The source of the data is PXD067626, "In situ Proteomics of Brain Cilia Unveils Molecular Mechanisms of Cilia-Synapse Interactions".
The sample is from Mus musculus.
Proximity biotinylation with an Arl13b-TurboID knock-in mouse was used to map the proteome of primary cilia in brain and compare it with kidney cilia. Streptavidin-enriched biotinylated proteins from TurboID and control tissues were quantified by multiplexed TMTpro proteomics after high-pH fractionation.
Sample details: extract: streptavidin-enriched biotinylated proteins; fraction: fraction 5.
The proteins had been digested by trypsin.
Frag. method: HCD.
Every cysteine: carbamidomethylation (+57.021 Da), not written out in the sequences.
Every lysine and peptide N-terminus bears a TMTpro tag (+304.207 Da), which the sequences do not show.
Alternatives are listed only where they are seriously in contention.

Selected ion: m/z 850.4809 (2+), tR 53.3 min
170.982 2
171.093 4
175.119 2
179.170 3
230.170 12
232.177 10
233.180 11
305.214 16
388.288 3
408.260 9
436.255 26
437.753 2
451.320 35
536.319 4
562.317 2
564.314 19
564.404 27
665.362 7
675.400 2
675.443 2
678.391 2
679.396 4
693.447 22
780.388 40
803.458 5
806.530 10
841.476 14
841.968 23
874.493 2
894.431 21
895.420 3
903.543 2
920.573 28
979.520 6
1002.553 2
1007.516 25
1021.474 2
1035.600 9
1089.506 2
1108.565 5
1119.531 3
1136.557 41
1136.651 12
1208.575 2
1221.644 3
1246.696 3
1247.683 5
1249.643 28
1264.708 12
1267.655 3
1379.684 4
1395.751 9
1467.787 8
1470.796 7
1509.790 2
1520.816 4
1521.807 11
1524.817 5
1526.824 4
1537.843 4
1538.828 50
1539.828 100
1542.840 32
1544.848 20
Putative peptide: MQTDNLELK [0.99]
Elemental formula: C61[13C]14H128N14[15N]4O23S | Precursor mass error: +0.1 ppm | Explained intensity: 57% | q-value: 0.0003 | Peptide ends: one end was not made by the enzyme | Order taken from the database: none
Peaks accounted for:
- 305.214: cleaved tag
- 408.260: a(1)
- 436.255: b(1)
- 451.320: y(1)
- 536.319: a(2)
- 564.314: b(2)
- 564.404: y(2)
- 665.362: b(3)
- 675.443: y(3)-H2O
- 693.447: y(3)
- 780.388: b(4)
- 806.530: y(4)
- 841.476: p-H2O^2
- 841.968: p-NH3^2
- 894.431: b(5)
- 903.543: y(5)-NH3
- 920.573: y(5)
- 979.520: a(6)
- 1007.516: b(6)
- 1035.600: y(6)
- 1108.565: a(7)
- 1119.531: b(7)-NH3
- 1136.557: b(7)
- 1136.651: y(7)
- 1221.644: a(8)
- 1246.696: y(8)-H2O
- 1247.683: y(8)-NH3
- 1249.643: b(8)
- 1264.708: y(8)